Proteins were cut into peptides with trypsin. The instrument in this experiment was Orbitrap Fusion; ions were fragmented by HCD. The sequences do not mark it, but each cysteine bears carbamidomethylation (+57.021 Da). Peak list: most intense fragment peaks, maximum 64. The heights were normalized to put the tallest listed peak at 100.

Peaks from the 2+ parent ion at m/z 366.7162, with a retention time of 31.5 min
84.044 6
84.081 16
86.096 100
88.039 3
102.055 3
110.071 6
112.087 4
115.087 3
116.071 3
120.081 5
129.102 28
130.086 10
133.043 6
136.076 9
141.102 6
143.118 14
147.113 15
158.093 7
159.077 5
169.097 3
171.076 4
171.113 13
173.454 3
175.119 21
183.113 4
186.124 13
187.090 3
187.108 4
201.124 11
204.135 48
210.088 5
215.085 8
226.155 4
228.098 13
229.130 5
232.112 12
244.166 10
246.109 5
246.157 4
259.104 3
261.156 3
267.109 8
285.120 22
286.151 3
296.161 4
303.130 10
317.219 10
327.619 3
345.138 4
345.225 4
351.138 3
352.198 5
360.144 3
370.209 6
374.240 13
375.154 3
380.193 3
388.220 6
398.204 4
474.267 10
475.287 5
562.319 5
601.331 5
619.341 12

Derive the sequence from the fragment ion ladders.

Precursor m/z 366.7162, charge 2+, neutral mass 731.418 Da.

Start at 19.018 (water plus a proton) and follow the y series from the C-terminus:
y1 147.113: +128.095 = K
y2 204.135: +57.022 = G
y3 317.219: +113.084 = L/I
y4 374.240: +57.021 = G
y5 475.287: +101.047 = T
y6 562.319: +87.032 = S
y7 619.341: +57.022 = G
The gap from the last y ion to the whole peptide (MH+) is 113.08, which corresponds to L/I

The assignment is LGSTGIGK, and calculation gives its mass as 731.418 Da. Note that the steps do not separate L from I.

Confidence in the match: high, 99%
What each peak is:
84.081  Imm-K-NH3
86.096  Imm-L/I
129.102  y(1)-H2O
130.086  y(1)-NH3
143.118  a(2)
147.113  y(1)
159.077  internal-TG
171.113  b(2)
186.124  y(2)-H2O
187.108  y(2)-NH3
204.135  y(2)
228.098  internal-GST-H2O
246.109  internal-GST
303.130  internal-GSTG
317.219  y(3)
374.240  y(4)
398.204  b(5)-H2O
475.287  y(5)
562.319  y(6)
601.331  y(7)-H2O
619.341  y(7)